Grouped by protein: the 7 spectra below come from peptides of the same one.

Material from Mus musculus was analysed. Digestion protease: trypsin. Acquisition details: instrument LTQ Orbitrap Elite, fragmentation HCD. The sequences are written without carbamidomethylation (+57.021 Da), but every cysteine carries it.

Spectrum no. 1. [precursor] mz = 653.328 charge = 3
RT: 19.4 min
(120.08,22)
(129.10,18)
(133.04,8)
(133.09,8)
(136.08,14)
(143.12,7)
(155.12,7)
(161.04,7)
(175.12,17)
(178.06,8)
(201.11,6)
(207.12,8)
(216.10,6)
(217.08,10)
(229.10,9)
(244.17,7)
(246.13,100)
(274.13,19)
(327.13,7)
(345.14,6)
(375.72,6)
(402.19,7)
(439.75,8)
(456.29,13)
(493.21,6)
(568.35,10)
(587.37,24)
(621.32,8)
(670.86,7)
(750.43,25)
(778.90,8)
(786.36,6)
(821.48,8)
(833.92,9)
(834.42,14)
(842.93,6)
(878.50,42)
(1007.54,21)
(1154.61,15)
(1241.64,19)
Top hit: CIQSEVSFEGAYGNLKR, probable
Annotation: 120.08 Imm-F; 133.04 a1; 136.08 Imm-Y; 175.12 y1; 216.10 int(QS); 217.08 int(SE); 246.13 a2; 274.13 b2; 327.13 int(QSE-H2O); 345.14 int(QSE); 375.72 y6(2+); 402.19 b3; 439.75 y8(2+); 587.37 y5; 621.32 y11(2+); 670.86 y12(2+); 750.43 y6; 778.90 y14(2+); 786.36 b7-H2O; 821.48 y7; 833.92 y15-H2O(2+); 834.42 y15-NH3(2+); 842.93 y15(2+); 878.50 y8; 1007.54 y9; 1154.61 y10; 1241.64 y11

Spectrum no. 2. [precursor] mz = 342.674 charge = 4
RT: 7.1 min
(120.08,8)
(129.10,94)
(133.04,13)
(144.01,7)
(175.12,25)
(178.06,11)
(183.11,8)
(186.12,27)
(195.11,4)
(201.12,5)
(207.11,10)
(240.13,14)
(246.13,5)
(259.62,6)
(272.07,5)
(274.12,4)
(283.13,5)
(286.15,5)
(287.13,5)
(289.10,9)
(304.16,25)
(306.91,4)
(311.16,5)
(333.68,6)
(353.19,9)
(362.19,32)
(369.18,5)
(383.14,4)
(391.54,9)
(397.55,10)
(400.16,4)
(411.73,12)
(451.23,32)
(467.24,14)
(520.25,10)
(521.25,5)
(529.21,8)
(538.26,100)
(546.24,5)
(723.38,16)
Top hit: CQKEVGKSFER, secure
Annotation: 120.08 Imm-F; 133.04 a1; 175.12 y1; 186.12 int(GK); 272.07 b2-NH3; 286.15 y2-H2O; 287.13 y2-NH3; 289.10 b2; 304.16 y2; 333.68 y5(2+); 353.19 y6-H2O(2+); 362.19 y6(2+); 400.16 b3-NH3; 411.73 y7(2+); 451.23 y3; 467.24 y8-H2O(2+); 520.25 y4-H2O; 529.21 b4-NH3; 538.26 y4; 546.24 b4; 723.38 y6

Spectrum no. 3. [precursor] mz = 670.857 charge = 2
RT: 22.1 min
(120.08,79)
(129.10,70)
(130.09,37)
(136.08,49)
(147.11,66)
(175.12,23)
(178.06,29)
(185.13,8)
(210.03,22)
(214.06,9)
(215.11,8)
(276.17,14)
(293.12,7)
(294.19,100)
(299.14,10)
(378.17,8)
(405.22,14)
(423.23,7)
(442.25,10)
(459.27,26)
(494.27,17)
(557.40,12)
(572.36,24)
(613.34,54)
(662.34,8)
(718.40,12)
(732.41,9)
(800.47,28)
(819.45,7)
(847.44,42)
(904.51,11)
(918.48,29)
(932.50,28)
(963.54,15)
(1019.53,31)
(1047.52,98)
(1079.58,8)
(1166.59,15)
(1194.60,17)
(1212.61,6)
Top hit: DGIRYLEAEFK, probable
Annotation: 120.08 Imm-F; 129.10 y1-H2O; 130.09 y1-NH3; 136.08 Imm-Y; 147.11 y1; 276.17 y2-H2O; 294.19 y2; 405.22 y3-H2O; 423.23 y3; 442.25 b4; 494.27 y4; 613.34 y10(2+); 662.34 parent-NH3(2+); 718.40 b6; 819.45 a7; 847.44 b7; 918.48 b8; 1019.53 a9; 1047.52 b9; 1194.60 b10

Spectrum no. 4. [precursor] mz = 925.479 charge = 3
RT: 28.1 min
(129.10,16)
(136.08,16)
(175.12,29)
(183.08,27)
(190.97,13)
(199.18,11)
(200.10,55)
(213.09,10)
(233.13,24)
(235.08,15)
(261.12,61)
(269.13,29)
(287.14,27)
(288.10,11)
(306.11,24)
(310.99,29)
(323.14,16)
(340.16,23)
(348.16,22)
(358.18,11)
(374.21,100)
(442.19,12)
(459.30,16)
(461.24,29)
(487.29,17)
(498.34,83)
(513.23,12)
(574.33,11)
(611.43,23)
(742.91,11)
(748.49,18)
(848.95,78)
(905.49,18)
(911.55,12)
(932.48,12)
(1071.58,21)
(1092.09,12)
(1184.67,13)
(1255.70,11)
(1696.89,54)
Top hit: AQSAM[Oxidation]SPYLIPDTQALCYHLPLIR, secure
Annotation: 136.08 Imm-Y; 175.12 y1; 183.08 b2-NH3; 200.10 b2; 213.09 int(PD); 233.13 int(PY-CO); 235.08 int(M[Oxidation]S); 261.12 int(PY); 269.13 b3-H2O; 287.14 b3; 288.10 int(SAM[Oxidation]-H2O); 306.11 int(SAM[Oxidation]); 340.16 b4-H2O; 348.16 int(SPY); 358.18 b4; 374.21 int(PYL); 442.19 int(PDTQ); 461.24 int(SPYL); 487.29 int(PYLI); 498.34 y4; 513.23 int(PDTQA); 611.43 y5; 742.91 y12(2+); 748.49 y6; 848.95 y14(2+); 905.49 y15(2+); 911.55 y7; 1071.58 y8; 1092.09 y18(2+); 1184.67 y9; 1255.70 y10; 1696.89 y14

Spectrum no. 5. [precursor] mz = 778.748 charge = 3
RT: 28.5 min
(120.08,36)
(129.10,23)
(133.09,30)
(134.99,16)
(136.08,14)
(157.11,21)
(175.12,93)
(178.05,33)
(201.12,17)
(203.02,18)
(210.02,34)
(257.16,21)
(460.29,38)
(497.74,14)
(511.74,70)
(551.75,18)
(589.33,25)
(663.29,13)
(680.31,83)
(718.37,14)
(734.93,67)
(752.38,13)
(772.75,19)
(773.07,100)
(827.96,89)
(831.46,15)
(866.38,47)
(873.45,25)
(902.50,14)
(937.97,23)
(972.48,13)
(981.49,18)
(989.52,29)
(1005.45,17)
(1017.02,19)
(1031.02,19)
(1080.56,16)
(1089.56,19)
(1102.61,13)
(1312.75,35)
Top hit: RFNFDADRPLLSALEESVVR, secure
Annotation: 120.08 Imm-F; 157.11 y1-H2O; 175.12 y1; 201.12 int(LS); 257.16 y2-NH3; 460.29 y4; 511.74 b8(2+); 551.75 b9-NH3(2+); 589.33 y5; 663.29 b5-NH3; 680.31 b5; 718.37 y6; 734.93 y13(2+); 752.38 b13(2+); 772.75 parent-H2O(3+); 773.07 parent-NH3(3+); 827.96 y15(2+); 831.46 y7; 866.38 b7; 873.45 b15(2+); 902.50 y8; 937.97 b16(2+); 981.49 b17(2+); 989.52 y9; 1005.45 b8-NH3; 1031.02 b18(2+); 1080.56 b19(2+); 1089.56 y19(2+); 1102.61 y10; 1312.75 y12

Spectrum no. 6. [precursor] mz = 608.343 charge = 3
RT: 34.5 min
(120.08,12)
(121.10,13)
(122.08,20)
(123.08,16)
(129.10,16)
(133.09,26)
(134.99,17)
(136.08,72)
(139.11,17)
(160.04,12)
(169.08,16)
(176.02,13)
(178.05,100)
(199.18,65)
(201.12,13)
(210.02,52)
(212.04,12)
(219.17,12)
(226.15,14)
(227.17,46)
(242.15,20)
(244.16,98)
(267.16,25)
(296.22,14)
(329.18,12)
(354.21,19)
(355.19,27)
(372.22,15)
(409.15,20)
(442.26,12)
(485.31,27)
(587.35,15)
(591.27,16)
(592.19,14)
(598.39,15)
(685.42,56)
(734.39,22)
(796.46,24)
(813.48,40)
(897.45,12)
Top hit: LLVNFM[Oxidation]YLQSLLQPK, secure
Annotation: 120.08 Imm-F; 129.10 y1-H2O; 136.08 Imm-Y; 199.18 a2; 201.12 int(SL); 226.15 y2-H2O; 227.17 b2; 242.15 int(LQ); 244.16 y2; 329.18 int(LQS); 354.21 y3-H2O; 355.19 y3-NH3; 372.22 y3; 409.15 int(NFM[Oxidation]); 442.26 int(LQSL); 485.31 y4; 587.35 b5; 598.39 y5; 685.42 y6; 734.39 b6; 796.46 y7-NH3; 813.48 y7; 897.45 b7

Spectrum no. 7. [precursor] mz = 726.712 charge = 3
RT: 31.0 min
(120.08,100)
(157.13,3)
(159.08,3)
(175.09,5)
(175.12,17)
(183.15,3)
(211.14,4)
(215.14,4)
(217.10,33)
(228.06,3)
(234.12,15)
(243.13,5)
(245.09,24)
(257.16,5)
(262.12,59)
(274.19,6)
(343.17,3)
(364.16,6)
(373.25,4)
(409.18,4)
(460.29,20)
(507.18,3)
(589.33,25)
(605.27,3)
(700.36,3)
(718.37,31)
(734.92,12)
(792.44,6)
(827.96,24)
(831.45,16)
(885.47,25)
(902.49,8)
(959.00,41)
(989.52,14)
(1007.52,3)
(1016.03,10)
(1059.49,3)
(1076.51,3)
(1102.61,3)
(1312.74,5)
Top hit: FNFDADRPLLSALEESVVR, secure
Annotation: 120.08 Imm-F; 159.08 int(SA); 175.12 y1; 183.15 int(PL-CO); 211.14 int(PL); 215.14 int(LE-CO); 234.12 a2; 243.13 int(LE); 245.09 b2-NH3; 257.16 y2-NH3; 262.12 b2; 274.19 y2; 343.17 int(ADR); 373.25 y3; 409.18 b3; 460.29 y4; 507.18 b4-NH3; 589.33 y5; 700.36 y6-H2O; 718.37 y6; 734.92 y13(2+); 792.44 y14(2+); 827.96 y15(2+); 831.45 y7; 885.47 y16(2+); 902.49 y8; 959.00 y17(2+); 989.52 y9; 1007.52 y18-NH3(2+); 1016.03 y18(2+); 1059.49 b9-NH3; 1076.51 b9; 1102.61 y10; 1312.74 y12

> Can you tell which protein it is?
Nonsense-mediated mRNA decay factor SMG5 (Smg5, Q6ZPY2).

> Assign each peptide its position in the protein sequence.
CIQSEVSFEGAYGNLKR (238-254), LLVNFMYLQSLLQPK (287-301), RFNFDADRPLLSALEESVVR (747-766), FNFDADRPLLSALEESVVR (748-766), AQSAMSPYLIPDTQALCYHLPLIR (850-873), DGIRYLEAEFK (905-915), CQKEVGKSFER (923-933).

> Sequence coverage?
covered=98; length=1017 residues; coverage=10%